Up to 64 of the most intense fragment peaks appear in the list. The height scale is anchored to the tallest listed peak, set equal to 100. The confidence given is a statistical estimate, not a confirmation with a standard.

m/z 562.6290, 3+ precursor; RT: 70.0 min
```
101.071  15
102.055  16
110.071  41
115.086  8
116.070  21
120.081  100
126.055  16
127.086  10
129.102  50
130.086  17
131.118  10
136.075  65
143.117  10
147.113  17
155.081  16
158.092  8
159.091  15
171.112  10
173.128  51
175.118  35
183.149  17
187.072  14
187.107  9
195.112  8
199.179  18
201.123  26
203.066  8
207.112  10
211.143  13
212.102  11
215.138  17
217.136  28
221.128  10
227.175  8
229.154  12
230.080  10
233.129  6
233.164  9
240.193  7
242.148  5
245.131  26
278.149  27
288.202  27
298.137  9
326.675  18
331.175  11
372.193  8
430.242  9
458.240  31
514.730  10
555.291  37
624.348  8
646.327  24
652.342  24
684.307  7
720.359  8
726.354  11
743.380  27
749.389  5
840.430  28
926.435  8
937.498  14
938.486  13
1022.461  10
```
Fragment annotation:
| m/z | ion |
|---|---|
| 175.118 | y1 |
| 646.327 | y6 |
| 743.380 | y7 |
| 372.193 | y7++ |
| 840.430 | y8 |
| 155.081 | b2 |
| 212.102 | b3 |
| 458.240 | b5 |
| 555.291 | b6 |
| 652.342 | b7 |
| 749.389 | b8 |
| 158.092 | y1-NH3 |
| 726.354 | y7-NH3 |
| 127.086 | a2 |
| 430.242 | a5 |
| 624.348 | a7 |
| 120.081 | imm F |
| 136.075 | imm Y |
ID: GPGFVPPPPPPPYGPGR
Confidence: near certain, 99%
Alternatives: none found
Molecular formula: C82H116N20O19
Monoisotopic mass: 1684.8726 Da
Error: -4.4 ppm
Explained intensity: 39%
Bonds covered: 10 of 16
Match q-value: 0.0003
Protein: Submaxillary gland androgen-regulated protein 3B (SMR3B, P02814)
Residues: 42-58
Taxon: Homo sapiens
Neutral mass: 1684.865 Da
Termini: one end was not made by the enzyme
Residues the ladder does not order: G1-P2, F4-V5, P12-G16

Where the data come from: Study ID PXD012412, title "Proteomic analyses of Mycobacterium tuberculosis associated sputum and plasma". Species in the dataset: Mycobacterium tuberculosis and Homo sapiens. Proteomic survey of sputum and blood plasma from people with active tuberculosis, latent tuberculosis and healthy individuals, aiming to find biomarkers that distinguish infection outcomes. Proteins digested by filter-aided sample preparation (FASP) with trypsin; shotgun LC-MS/MS on an Ultimate 3000 nano-LC coupled to a Q Exactive mass spectrometer, data-dependent acquisition. The peptides come from proteins digested with trypsin. Run on Q Exactive, fragmented with HCD.